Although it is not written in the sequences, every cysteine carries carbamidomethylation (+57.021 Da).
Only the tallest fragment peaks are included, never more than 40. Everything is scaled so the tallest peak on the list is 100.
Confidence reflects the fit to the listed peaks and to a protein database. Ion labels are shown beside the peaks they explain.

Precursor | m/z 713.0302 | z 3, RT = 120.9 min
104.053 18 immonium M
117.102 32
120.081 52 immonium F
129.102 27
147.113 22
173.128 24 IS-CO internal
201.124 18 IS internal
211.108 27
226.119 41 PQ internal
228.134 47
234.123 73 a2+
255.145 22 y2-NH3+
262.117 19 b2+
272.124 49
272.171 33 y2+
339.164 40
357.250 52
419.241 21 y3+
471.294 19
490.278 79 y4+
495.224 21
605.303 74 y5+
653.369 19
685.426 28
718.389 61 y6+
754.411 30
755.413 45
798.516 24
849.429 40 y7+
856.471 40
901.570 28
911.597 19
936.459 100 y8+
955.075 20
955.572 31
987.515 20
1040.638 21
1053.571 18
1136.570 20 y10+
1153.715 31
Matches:
#1 NFPQISNLSSISMIDAFPR [0.99]
PTMs: none
Calculated monoisotopic mass: 2136.0674 Da
Mass error: +0.7 ppm
Explained intensity: 50%
Neutral mass: 2136.069 Da
Order not shown by the fragments: N1-F2, P3-S9, S10-I11, P18-R19
Probable second peptide in the scan: VQSLANELKLEILTLNPLK (3+), giving 147.113 -> y1+ | 228.134 -> b2+ | 357.250 -> y3+ | 471.294 -> y4+ | 685.426 -> y6+ | 911.597 -> y8+ | 1040.638 -> y9+ | 1153.715 -> y10+

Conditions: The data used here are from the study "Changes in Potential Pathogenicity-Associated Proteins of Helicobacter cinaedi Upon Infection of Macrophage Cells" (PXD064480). The sample was taken from Helicobacter cinaedi CCUG 18818 = ATCC BAA-847. Conditions of this sample: strain: ATCC BAA-847. Digestion protease: trypsin. Acquired on Q Exactive HF.